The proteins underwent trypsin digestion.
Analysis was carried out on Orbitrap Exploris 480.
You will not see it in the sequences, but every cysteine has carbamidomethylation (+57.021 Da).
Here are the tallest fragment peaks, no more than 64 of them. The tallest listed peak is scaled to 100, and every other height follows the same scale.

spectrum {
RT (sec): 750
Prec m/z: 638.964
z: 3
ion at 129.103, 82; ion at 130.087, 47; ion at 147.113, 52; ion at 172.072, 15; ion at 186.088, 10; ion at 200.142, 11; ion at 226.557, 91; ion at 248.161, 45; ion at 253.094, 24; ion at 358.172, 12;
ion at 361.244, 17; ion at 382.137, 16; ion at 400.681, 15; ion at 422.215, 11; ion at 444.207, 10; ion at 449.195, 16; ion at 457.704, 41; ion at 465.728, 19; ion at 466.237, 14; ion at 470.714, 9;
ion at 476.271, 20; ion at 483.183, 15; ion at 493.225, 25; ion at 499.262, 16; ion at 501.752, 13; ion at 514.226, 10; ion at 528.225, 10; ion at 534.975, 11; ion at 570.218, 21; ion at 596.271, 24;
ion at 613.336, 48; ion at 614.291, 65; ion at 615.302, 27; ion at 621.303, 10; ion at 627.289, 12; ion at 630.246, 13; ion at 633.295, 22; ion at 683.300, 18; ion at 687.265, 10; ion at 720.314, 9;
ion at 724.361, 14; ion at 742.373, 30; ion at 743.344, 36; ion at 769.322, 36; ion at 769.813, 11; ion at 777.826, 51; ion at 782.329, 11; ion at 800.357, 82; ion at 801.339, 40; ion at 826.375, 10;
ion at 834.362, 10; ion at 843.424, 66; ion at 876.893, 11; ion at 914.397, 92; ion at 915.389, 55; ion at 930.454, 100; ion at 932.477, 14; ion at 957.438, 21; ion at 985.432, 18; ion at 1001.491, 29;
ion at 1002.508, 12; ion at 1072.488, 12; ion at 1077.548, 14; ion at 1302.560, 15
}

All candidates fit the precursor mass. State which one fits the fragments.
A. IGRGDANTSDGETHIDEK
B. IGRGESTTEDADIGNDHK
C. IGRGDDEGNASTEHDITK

C, IGRGDDEGNASTEHDITK. b and y ion matches: 3 for A, 1 for B and 24 for C.

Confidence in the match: firm
Annotated peaks:
930.454	y8
914.397	b9
800.357	b8
129.103	y1-H2O
843.424	y7
614.291	b6
147.113	y1
777.826	b15 2+
613.336	y5
130.087	y1-NH3
248.161	y2
457.704	b9 2+
743.344	b7
769.322	b15-NH3 2+
742.373	y6
1001.491	y9
493.225	b10 2+
596.271	b6-H2O
253.094	internal HD
633.295	precursor-NH3 3+
957.438	a10
476.271	y4
465.728	y8 2+
985.432	b10
361.244	y3
499.262	b5
382.137	internal EHD
449.195	b9-NH3 2+
483.183	internal TEHD
1302.560	b13
172.072	internal GN
400.681	b8 2+
724.361	y6-H2O
422.215	y7 2+
528.225	b11-NH3 2+
834.362	b16 2+
186.088	internal NA
720.314	b14 2+